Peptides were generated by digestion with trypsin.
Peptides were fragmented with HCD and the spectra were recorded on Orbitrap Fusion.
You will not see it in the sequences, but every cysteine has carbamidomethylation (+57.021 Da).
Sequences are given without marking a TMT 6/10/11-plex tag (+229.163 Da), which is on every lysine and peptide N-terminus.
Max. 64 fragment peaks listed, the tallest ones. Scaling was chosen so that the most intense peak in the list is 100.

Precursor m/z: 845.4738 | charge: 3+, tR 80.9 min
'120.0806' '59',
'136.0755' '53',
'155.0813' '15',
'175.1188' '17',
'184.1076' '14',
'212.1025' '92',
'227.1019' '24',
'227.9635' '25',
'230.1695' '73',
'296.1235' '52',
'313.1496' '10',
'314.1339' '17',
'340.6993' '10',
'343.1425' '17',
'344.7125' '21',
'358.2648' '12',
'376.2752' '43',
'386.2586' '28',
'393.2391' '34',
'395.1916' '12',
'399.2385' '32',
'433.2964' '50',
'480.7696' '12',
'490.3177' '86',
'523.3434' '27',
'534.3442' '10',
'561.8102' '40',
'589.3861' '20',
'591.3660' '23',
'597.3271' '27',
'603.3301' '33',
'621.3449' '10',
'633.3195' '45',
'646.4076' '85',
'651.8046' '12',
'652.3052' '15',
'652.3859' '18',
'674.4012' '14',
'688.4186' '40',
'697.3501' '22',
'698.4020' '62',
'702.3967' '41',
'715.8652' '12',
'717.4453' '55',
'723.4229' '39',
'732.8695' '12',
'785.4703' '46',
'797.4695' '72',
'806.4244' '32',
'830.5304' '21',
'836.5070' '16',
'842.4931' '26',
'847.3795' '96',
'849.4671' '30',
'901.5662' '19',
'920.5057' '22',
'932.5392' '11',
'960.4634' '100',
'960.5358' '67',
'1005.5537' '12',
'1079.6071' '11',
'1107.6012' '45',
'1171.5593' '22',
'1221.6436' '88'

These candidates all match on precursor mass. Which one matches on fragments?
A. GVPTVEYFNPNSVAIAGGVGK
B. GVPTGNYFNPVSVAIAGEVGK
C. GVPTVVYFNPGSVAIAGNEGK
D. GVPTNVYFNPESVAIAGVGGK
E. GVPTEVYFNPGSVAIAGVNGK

D, that is, GVPTNVYFNPESVAIAGVGGK. b and y ions matched in the spectrum: 8 for A, 3 for B, 3 for C, 14 for D and 4 for E.

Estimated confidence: 0.99
Interpreted peaks: y1+ 376.2752, y2+ 433.2964, y3+ 490.3177, y4+ 589.3861, y5+ 646.4076, y6+ 717.4453, y7+ 830.5304, y8+ 901.5662, b2+ 386.2586, b5+ 698.4020, b6+ 797.4695, b7+ 960.5358, b8+ 1107.6012, b9+ 1221.6436, a2+ 358.2648, a7+ 932.5392, a8+ 1079.6071, internal PES-H2O 296.1235, internal PTN 313.1496, internal PES 314.1339, internal PESVAI 597.3271, immonium F 120.0806, immonium Y 136.0755, tag ion 230.1695